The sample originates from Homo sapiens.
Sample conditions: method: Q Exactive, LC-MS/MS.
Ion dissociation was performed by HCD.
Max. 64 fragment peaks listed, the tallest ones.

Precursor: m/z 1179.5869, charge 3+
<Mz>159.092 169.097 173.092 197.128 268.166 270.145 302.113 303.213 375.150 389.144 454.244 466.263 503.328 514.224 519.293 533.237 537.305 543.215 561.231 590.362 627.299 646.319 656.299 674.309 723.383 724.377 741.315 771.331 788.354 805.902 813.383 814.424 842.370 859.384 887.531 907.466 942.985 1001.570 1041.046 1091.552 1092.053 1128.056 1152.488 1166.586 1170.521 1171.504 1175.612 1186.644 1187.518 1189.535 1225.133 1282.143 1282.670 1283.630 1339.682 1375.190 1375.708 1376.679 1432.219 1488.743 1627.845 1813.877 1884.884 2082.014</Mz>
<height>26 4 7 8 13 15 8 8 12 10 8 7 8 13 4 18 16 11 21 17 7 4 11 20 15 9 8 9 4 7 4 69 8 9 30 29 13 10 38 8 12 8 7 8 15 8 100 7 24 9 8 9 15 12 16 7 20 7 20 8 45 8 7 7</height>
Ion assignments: 303.213 y2; 503.328 y4; 590.362 y5; 887.531 y8; 1001.570 y9; 1186.644 y11; 1627.845 y15; 814.424 y15^2; 907.466 y16^2; 942.985 y17^2; 1041.046 y19^2; 1091.552 y20^2; 1175.612 y22^2; 1225.133 y23^2; 1282.670 y24^2; 1339.682 y25^2; 1375.190 y26^2; 1432.219 y27^2; 1488.743 y28^2; 173.092 b2; 375.150 b4; 561.231 b5; 674.309 b6; 788.354 b7; 859.384 b8; 1187.518 b11; 805.902 y15-NH3^2; 1166.586 y22-H2O^2; 543.215 b5-H2O; 656.299 b6-H2O; 771.331 b7-NH3; 842.370 b8-NH3; 1170.521 b11-NH3; 533.237 a5; 646.319 a6; 169.097 PA internal; 197.128 VP internal; 268.166 VPA internal; 270.145 PAT internal; 302.113 DW internal; 389.144 SDW internal; 454.244 PVAW internal; 466.263 PATPV internal; 537.305 PATPVA internal; 159.092 imm W; 1092.053 y20^2 isotope
Ranked matches:
- ATSDWLNANN[Deamidated]VPATPVAWPSQEGQNPSLSSIRK, probability 55%
- ATSDWLNAN[Deamidated]NVPATPVAWPSQEGQNPSLSSIRK, probability 45%
Same sequence; the site is what is uncertain.
Source protein: Carbamoyl-phosphate synthase [ammonia], mitochondrial (CPS1, P31327)
Location: 1393-1425
Measured neutral mass: 3535.739 Da